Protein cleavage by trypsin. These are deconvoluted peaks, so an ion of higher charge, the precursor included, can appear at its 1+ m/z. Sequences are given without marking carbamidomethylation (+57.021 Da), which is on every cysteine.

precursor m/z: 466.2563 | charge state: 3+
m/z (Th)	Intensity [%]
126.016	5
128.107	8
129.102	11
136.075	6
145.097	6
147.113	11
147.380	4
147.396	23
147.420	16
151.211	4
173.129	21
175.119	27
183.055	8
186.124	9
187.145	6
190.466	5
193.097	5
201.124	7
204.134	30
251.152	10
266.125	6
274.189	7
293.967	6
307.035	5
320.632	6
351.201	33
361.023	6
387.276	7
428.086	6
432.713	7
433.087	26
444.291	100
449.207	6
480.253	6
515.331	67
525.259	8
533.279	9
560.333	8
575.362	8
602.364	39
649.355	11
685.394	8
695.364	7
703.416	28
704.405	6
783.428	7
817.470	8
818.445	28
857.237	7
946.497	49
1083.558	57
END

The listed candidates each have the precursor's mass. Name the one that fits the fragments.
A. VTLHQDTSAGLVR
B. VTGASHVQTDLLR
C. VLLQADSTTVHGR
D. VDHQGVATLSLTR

The answer is A, VTLHQDTSAGLVR.

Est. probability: 99%
Peak identities: 173.129 (a2), 175.119 (y1), 201.124 (b2), 251.152 (internal-LH), 266.125 (internal-HQ), 274.189 (y2), 387.276 (y3), 432.713 (b8-H2O++), 444.291 (y4), 515.331 (y5), 533.279 (y10-H2O++), 602.364 (y6), 649.355 (y12++), 685.394 (y7-H2O), 703.416 (y7), 818.445 (y8), 946.497 (y9), 1083.558 (y10)